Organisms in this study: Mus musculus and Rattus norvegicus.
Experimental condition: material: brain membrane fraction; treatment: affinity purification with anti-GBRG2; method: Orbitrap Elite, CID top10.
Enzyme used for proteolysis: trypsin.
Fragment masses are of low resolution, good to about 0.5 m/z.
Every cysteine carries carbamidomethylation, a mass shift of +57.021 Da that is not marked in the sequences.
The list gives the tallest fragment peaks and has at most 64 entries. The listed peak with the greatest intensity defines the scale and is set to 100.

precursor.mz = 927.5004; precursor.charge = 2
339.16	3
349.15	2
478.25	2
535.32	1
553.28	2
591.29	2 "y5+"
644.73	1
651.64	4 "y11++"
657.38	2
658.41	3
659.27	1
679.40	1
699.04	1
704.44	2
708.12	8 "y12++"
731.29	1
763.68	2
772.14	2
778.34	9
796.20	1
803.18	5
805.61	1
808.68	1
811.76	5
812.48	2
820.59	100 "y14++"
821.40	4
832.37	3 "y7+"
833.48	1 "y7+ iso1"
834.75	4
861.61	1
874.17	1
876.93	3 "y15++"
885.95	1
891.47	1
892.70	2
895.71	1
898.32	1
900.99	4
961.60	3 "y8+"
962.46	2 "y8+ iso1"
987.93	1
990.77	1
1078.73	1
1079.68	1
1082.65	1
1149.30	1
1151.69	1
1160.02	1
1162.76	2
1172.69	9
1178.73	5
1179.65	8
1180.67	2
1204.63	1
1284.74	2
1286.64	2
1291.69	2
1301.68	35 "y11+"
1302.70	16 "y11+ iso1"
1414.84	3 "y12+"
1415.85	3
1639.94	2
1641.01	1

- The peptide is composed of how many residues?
  Length: 16 residues.

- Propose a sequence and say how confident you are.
  TLPQLPNEEKLLESSR
Reliability: confident, 99%
Other contenders: none